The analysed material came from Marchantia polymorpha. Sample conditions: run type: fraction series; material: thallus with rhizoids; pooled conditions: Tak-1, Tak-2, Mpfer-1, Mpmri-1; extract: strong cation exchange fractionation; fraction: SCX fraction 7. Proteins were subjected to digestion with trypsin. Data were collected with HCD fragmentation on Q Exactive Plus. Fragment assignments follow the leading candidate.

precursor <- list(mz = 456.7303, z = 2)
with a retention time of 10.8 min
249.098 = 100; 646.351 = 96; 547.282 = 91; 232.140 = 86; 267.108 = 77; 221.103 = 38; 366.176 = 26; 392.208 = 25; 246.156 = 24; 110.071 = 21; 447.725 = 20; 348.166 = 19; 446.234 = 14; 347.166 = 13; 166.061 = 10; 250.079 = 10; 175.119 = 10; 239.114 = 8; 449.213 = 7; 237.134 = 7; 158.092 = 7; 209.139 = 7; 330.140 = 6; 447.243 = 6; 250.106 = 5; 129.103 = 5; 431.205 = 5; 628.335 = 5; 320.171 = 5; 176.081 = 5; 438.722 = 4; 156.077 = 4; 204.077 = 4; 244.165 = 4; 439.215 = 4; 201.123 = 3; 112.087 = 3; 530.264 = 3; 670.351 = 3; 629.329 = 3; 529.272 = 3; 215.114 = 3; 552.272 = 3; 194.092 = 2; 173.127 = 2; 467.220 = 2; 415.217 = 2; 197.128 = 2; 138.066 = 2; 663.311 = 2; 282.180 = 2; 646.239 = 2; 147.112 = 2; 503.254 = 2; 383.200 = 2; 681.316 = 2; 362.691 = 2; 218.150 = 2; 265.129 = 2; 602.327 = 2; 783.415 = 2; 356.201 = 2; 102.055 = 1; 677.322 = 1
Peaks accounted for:
m/z 249.098: b2-H2O
m/z 646.351: y6
m/z 547.282: y5
m/z 232.140: y2
m/z 267.108: b2
m/z 366.176: b3
m/z 392.208: y7++
m/z 110.071: Imm-H
m/z 447.725: precursor-H2O++
m/z 348.166: b3-H2O
m/z 446.234: y4
m/z 347.166: y3
m/z 175.119: y1
m/z 239.114: a2
m/z 449.213: b4-H2O
m/z 237.134: int. HV
m/z 158.092: y1-NH3
m/z 209.139: int. HV-CO
m/z 330.140: y3-NH3
m/z 628.335: y6-H2O
m/z 201.123: int. VT
m/z 112.087: Imm-R-NH3
m/z 629.329: y6-NH3
m/z 529.272: y5-H2O
m/z 215.114: y2-NH3
m/z 173.127: int. VT-CO
m/z 467.220: b4
m/z 415.217: int. VTVD
m/z 663.311: b6-H2O
m/z 383.200: y7-H2O++
m/z 681.316: b6
m/z 783.415: y7
m/z 102.055: a1
Call: EHVTVDGR (confidence 99%)
PTMs: none
Monoisotopic mass: 911.4461 Da
Error: -0.1 ppm
Matched intensity: 80%
Backbone bonds with an ion: 7 of 7
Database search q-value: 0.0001
Protein match: FAD/NAD(P)-binding domain-containing protein (AXG93_3833s1250, A0A176VN79)
Protein's organism: Marchantia polymorpha